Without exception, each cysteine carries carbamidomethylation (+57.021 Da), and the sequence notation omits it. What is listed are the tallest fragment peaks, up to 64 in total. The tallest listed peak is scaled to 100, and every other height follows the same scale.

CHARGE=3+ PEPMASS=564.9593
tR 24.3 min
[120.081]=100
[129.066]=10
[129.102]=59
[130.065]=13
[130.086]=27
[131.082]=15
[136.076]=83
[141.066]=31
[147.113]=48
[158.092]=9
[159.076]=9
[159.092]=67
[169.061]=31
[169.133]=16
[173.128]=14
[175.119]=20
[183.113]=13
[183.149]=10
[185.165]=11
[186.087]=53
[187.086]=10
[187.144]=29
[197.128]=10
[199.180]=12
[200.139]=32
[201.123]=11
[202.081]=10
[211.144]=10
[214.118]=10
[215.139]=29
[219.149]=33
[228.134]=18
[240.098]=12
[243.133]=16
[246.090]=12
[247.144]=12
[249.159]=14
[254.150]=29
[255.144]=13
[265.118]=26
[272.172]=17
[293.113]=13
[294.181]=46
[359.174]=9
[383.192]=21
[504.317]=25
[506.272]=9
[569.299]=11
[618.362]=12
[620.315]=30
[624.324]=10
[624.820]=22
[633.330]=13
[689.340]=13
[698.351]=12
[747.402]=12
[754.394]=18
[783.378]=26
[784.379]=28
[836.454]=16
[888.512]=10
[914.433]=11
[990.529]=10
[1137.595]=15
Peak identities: 147.113 y1, 294.181 y2, 504.317 y4, 618.362 y5, 747.402 y6, 990.529 y8, 1137.595 y9, 569.299 y9^2+, 633.330 y10^2+, 754.394 y12^2+, 186.087 b2, 129.102 y1-18, 130.086 y1-17, 624.324 y10-18^2+, 624.820 y10-17^2+, 689.340 y11-17^2+, 169.061 b2-17, 158.092 a2, 120.081 imm F
Possible sequences: {"ANLEQFDKENPLFK": "99%"}
Mods: none
Elemental formula: C77H117N19O24
Error: +2.5 ppm
Intensity explained: 38%
Stretches of unproven order: A1-N2, L3-E4, D7-K8, P11-L12

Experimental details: Digested with trypsin. Note that the data were acquired on Q Exactive with HCD fragmentation.